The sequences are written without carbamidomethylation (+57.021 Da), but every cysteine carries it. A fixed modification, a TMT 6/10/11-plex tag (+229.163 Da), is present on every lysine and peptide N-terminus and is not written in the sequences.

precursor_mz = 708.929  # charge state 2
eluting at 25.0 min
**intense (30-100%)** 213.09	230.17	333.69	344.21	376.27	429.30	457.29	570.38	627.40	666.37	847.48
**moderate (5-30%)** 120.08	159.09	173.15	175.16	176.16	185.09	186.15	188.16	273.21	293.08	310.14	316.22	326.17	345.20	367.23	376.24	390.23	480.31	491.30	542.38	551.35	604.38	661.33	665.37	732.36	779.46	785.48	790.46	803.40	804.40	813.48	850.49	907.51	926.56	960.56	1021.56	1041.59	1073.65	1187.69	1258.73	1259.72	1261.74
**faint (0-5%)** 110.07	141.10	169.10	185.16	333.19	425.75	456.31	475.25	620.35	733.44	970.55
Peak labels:
376.27: y1
491.30: y2
604.38: y3
790.46: y4
847.48: y5
960.56: y6
1073.65: y7
344.21: b1
457.29: b2
570.38: b3
627.40: b4
813.48: b5
926.56: b6
1041.59: b7
316.22: a1
429.30: a2
542.38: a3
785.48: a5
159.09: imm(W)
230.17: tag ion
Candidate peptides: {"NIIGWLDK": "99%"}
Bonds covered: 7 of 7 | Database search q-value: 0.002 | Precursor neutral mass: 1415.843 Da | Specificity: one end was not made by the enzyme

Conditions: Digestion was done with trypsin. Fragmented by HCD.